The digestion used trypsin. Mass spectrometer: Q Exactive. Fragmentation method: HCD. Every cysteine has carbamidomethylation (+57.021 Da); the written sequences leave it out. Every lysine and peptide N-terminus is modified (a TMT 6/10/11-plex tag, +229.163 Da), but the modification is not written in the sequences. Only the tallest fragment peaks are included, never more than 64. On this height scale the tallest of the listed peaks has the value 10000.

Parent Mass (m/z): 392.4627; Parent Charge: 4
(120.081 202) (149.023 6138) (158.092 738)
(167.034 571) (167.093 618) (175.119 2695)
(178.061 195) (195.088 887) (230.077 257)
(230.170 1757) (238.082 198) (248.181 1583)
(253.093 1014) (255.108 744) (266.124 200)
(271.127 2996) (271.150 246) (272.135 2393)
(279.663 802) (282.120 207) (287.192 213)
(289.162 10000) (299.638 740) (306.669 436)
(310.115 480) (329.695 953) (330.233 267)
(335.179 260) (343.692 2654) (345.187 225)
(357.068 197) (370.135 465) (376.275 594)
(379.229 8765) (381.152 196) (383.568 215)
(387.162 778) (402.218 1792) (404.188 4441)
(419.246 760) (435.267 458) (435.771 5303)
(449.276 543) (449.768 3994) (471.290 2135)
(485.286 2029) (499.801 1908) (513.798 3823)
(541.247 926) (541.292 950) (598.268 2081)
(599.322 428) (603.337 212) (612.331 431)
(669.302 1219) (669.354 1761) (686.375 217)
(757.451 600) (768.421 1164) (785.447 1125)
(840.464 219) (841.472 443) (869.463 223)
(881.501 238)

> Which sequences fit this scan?
GDRAGVLAGHDNR (0.99)

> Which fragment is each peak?
y1 (175.119), y2 (289.162), y3 (404.188), y4 (541.247), y4++ (271.127), y5 (598.268), y5++ (299.638), y6 (669.302), b1 (287.192), b2 (402.218), b3++ (279.663), b5 (686.375), b5++ (343.692), b6 (785.447), b7++ (449.768), b8++ (485.286), b9++ (513.798), y1-NH3 (158.092), y2-NH3 (272.135), y3-NH3 (387.162), b3-NH3 (541.292), b3-NH3++ (271.150), b4-NH3 (612.331), b4-NH3++ (306.669), b5-NH3 (669.354), b5-NH3++ (335.179), b6-NH3 (768.421), b7-NH3 (881.501), a6 (757.451), int GH-CO (167.093), int GH (195.088), int DN (230.077), int HD (253.093), int AGH (266.124), int GHD (310.115), int AGHD (381.152), whole tag (230.170)